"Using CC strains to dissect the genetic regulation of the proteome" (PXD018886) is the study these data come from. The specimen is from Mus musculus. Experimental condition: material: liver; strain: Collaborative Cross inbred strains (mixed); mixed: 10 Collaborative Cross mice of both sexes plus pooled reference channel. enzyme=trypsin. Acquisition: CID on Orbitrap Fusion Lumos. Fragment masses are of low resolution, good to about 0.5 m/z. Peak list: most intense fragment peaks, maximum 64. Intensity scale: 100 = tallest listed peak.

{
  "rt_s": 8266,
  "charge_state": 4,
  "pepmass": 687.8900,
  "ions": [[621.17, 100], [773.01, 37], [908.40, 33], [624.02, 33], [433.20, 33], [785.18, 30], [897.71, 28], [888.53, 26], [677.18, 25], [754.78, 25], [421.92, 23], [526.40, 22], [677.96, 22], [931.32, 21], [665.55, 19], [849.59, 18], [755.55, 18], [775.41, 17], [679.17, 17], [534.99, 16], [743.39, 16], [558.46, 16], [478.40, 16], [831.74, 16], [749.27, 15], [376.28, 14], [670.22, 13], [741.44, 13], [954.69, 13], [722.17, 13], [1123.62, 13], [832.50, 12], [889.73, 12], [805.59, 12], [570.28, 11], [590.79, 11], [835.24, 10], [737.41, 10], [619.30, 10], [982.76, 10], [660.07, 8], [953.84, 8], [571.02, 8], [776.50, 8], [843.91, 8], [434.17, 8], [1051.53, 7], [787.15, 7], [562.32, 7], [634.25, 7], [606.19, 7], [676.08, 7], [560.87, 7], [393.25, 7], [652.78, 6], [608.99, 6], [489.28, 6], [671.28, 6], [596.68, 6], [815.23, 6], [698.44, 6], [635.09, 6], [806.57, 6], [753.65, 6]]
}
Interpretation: (+229.16)-GLFLDIYESQITAILGHSGAGK(+229.16)
Match probability: 99%
Molecular formula: C120[13C]8H204N28[15N]2O36; Calculated mass: 2747.5264 Da; Intensity explained: 46%; Protein match: ATP-binding cassette sub-family A member 6 (Abca6, Q8K441); Protein's organism: Mus musculus
Peaks accounted for: 376.28 -> y1 | 393.25 -> y6^2 | 421.92 -> y7^2 | 433.20 -> y2 | 434.17 -> y2+i | 478.40 -> y8^2 | 534.99 -> y9^2 | 570.28 -> y10^2 | 621.17 -> y11^2 or y16^3 | 741.44 -> y13^2 | 754.78 -> b11^2 | 775.41 -> b5 | 776.50 -> b5+i | 785.18 -> y14^2 or y6 | 805.59 -> b12^2 | 849.59 -> y15^2 | 888.53 -> b6 | 889.73 -> b6+i | 897.71 -> b14^2 | 931.32 -> y16^2 | 953.84 -> b15^2 | 982.76 -> b16^2